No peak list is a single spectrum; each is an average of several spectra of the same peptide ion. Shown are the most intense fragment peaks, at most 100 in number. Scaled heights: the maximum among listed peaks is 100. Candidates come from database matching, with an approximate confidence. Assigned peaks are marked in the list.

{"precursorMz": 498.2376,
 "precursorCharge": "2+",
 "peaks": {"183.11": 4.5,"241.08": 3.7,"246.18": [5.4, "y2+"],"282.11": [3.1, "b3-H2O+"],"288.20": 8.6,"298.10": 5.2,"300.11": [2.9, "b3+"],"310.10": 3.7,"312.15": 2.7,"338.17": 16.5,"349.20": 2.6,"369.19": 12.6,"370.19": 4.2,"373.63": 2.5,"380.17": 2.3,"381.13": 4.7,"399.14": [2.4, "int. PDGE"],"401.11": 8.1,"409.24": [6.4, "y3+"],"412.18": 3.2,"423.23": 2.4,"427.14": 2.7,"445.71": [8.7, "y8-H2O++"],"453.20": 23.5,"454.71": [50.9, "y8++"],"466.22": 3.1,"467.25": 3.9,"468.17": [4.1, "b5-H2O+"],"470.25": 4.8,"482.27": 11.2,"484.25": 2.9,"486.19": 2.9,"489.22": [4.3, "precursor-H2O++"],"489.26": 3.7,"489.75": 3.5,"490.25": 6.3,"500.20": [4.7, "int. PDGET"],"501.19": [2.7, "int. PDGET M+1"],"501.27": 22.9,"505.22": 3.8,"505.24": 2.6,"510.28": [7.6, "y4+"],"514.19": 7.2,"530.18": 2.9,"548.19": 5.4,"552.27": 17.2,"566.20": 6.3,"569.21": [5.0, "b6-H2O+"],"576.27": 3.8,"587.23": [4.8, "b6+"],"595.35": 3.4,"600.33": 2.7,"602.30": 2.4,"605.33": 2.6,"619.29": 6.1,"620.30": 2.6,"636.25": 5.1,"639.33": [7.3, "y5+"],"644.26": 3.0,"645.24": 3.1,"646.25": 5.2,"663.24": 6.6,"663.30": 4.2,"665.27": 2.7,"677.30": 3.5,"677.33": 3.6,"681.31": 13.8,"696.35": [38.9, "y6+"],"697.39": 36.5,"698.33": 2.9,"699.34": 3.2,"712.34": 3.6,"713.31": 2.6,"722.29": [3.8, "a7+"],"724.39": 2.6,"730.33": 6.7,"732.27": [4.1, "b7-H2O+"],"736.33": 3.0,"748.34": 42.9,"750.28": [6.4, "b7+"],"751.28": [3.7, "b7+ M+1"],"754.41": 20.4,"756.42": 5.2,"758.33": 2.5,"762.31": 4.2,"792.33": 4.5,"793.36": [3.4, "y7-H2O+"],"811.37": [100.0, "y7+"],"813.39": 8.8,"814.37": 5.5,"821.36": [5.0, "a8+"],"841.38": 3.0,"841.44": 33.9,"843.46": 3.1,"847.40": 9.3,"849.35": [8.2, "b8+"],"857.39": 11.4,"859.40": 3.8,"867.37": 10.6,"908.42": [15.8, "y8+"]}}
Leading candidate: SPDGETYVK - 0.99
Chemical formula: C43H66N10O17
Calculated mass: 994.4607 Da
Source protein: Zeta-carotene desaturase, chloroplastic/chromoplastic (ZDS1, Q9ZTP4)
Protein's organism: Zea mays
Order not shown by the fragments: none

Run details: The biological source of the sample is Zea mays. The peptide ions were fragmented by CID.